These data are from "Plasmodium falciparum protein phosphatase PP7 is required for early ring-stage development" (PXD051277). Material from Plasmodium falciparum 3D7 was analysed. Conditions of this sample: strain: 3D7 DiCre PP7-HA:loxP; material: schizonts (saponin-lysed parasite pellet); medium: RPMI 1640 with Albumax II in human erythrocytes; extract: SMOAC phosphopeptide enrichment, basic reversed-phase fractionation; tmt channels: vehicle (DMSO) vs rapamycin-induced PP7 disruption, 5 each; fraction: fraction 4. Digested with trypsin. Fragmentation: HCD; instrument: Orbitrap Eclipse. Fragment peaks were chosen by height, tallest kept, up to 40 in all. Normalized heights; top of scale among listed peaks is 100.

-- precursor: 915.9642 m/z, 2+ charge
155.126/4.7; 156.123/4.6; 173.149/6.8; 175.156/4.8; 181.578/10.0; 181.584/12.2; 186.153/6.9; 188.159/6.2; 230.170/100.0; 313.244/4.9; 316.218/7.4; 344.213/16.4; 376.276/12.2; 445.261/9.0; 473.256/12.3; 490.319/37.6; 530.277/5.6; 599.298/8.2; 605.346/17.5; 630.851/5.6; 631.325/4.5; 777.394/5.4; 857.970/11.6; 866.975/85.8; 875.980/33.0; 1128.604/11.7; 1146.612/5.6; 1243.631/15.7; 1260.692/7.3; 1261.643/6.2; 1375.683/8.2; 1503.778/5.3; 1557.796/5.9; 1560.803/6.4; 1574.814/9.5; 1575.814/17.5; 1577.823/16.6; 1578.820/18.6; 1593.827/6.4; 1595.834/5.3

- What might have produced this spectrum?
  [TMT6plex]-NEGS[Phospho]K[TMT6plex]GDDNK[TMT6plex] (firm)

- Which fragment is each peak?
  230.170 = tag ion | 316.218 = a_1 | 344.213 = b_1 | 376.276 = y_1 | 445.261 = a_2 | 473.256 = b_2 | 490.319 = y_2 | 530.277 = b_3 | 599.298 = b_4-H3PO4 | 605.346 = y_3 | 630.851 = y_8-H3PO4++ | 777.394 = y_5 | 866.975 = parent-H3PO4++ | 1128.604 = b_7-H3PO4 | 1243.631 = b_8-H3PO4 | 1260.692 = y_8-H3PO4

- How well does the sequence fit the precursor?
  Compared with the calculated m/z (915.9637), the error amounts to +0.5 ppm.

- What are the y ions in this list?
  y1, y2, y3 and y5.

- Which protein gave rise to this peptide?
  AAA family ATPase, putative (PF3D7_0803500, Q8IAN5), residues 287 to 296.